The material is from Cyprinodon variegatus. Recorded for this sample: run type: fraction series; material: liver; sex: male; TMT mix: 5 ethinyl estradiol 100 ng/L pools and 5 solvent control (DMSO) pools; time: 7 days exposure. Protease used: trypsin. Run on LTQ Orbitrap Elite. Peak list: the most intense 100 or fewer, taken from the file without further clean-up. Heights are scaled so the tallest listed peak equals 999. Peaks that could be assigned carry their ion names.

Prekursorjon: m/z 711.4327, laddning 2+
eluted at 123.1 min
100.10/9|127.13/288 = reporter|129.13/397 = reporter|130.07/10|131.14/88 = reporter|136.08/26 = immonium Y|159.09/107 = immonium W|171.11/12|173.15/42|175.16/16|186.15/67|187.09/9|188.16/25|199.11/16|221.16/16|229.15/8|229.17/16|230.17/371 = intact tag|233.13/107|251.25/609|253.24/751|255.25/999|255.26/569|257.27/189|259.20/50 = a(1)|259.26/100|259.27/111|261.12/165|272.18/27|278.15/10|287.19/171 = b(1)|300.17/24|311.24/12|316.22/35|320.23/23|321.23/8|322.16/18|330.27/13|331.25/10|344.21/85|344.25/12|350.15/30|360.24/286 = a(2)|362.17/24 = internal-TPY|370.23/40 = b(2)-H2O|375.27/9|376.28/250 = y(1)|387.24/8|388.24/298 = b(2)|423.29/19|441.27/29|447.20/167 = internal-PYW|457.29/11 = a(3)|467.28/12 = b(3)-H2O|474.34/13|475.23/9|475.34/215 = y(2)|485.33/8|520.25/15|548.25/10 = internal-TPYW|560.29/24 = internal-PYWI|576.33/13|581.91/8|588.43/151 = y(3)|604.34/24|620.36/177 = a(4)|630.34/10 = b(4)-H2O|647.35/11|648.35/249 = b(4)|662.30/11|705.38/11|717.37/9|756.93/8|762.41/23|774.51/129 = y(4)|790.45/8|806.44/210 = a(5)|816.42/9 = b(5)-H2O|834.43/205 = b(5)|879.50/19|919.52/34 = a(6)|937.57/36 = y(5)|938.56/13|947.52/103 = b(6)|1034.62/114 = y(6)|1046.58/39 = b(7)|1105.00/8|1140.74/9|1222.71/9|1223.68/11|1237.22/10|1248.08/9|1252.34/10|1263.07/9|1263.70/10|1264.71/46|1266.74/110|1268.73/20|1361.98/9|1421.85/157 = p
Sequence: (+229.16)-GTPYWIVK(+229.16)
Confidence: 0.99
Molecular formula: C64[13C]8H110N12[15N]2O15
Error: +1.7 ppm
Explained intensity: 49%
Species: Cyprinodon variegatus
Measured neutral mass: 1420.851 Da